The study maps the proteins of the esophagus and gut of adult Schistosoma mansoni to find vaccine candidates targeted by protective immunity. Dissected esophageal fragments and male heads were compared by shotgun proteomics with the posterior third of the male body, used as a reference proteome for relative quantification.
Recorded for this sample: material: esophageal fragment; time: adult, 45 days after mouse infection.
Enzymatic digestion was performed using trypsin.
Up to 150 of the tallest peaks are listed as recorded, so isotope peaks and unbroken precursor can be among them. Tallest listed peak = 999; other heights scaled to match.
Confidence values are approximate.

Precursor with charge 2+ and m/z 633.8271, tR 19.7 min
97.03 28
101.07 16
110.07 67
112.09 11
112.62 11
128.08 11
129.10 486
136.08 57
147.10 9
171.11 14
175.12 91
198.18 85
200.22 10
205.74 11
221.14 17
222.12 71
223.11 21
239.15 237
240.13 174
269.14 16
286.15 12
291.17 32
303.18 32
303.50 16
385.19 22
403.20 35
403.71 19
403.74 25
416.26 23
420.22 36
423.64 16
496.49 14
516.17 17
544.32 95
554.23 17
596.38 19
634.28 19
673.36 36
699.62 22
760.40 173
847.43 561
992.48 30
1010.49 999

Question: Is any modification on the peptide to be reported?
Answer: Negative.

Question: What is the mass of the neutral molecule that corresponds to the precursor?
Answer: Multiplying (m/z − 1.00728) by 2 gives a neutral mass of 1265.640 Da.

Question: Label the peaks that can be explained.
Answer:
a1: 101.07
immonium R-NH3: 112.09
immonium Y: 136.08
y1: 175.12
b2-H2O: 239.15
b2-NH3: 240.13
y2-NH3: 286.15
y2: 303.18
b3-NH3: 403.20
y3: 416.26
b3: 420.22
y4: 544.32
y5: 673.36
y6: 760.40
y7: 847.43
y8-H2O: 992.48
y8: 1010.49

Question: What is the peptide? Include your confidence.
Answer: QKYSSEQLQR - near certain

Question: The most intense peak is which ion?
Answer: The peak at m/z 1010.49 comes from y8, that is, the last 8 residues (YSSEQLQR), charge 1+.